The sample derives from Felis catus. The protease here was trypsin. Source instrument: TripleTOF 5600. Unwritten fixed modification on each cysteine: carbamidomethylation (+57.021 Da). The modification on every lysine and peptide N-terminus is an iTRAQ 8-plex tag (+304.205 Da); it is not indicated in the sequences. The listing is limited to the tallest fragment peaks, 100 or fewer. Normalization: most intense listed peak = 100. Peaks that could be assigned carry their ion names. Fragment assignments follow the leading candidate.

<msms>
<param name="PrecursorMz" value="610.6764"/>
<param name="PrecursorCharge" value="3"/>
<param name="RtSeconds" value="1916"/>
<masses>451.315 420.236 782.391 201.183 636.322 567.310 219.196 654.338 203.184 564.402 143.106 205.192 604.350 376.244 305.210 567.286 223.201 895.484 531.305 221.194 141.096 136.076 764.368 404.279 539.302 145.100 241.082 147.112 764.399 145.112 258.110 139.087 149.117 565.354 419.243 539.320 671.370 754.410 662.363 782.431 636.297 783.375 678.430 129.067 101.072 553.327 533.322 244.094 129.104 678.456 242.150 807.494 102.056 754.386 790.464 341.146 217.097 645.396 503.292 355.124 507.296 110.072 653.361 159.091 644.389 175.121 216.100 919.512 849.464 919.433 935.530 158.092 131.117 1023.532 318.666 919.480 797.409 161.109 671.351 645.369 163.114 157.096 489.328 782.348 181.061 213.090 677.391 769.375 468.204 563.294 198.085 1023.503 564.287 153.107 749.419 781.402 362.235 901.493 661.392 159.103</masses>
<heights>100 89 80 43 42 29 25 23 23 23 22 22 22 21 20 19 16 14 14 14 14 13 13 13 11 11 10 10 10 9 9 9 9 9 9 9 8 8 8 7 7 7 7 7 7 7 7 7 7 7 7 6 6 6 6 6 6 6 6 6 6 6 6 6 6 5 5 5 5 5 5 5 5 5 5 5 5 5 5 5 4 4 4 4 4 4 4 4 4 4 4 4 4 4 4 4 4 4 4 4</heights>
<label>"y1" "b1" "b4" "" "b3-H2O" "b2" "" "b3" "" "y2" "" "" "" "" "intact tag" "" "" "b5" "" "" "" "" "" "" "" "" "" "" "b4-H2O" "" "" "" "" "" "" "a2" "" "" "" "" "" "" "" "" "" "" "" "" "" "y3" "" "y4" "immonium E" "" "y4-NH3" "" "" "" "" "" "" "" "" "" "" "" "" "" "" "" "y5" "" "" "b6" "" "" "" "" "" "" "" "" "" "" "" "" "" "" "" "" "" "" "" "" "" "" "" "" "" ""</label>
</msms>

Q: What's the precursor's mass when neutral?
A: The expression (m/z − 1.00728) × 3 evaluates to 1829.007 Da.

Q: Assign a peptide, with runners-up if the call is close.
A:
- DFSQLQENLK (99%)

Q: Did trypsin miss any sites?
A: The peptide contains none.

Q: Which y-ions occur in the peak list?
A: y1, y2, y3, y4 and y5.

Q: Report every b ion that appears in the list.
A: b1, b2, b3, b4, b5 and b6.